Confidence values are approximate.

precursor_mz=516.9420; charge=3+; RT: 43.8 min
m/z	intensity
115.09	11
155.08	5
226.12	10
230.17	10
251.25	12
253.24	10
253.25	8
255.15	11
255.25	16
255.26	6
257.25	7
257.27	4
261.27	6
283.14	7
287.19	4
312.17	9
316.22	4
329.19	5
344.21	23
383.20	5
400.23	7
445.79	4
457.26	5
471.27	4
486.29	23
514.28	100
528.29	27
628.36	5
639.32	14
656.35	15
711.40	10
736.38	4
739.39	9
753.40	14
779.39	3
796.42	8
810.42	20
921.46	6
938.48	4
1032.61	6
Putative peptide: (+229.16)-GGP(+15.99)GPQGPQGAAGPR [0.90]
Molecular formula: C62[13C]4H106N21[15N]O21 | Calculated mass: 1547.8007 Da | Bonds covered: 12 of 14 | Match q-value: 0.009 | Observed mass: 1547.804 Da | Stretches of unproven order: G13-R15
Labelled peaks: 155.08 internal GP | 226.12 internal PQ | 230.17 tag ion | 255.15 y2-NH3 | 283.14 internal GPQ | 287.19 b1 | 312.17 y3-NH3 | 316.22 a2 | 329.19 y3 | 344.21 b2 | 383.20 y4-NH3 | 400.23 y4 | 457.26 b3 | 471.27 y5 | 486.29 a4 | 514.28 b4 | 528.29 y6 | 639.32 y7-NH3 | 656.35 y7 | 711.40 a6 | 736.38 y8-NH3 | 739.39 b6 | 753.40 y8 | 779.39 b7-NH3 | 796.42 b7 | 810.42 y9 | 921.46 y10-NH3 | 938.48 y10

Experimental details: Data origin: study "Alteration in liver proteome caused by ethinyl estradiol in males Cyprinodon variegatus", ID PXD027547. Organism of origin: Cyprinodon variegatus. Sample conditions: run type: fraction series; material: liver; sex: male; TMT mix: 5 ethinyl estradiol 100 ng/L pools and 5 solvent control (DMSO) pools; time: 7 days exposure. The peptides result from digestion with trypsin. The experiment used LTQ Orbitrap Elite as its mass spectrometer.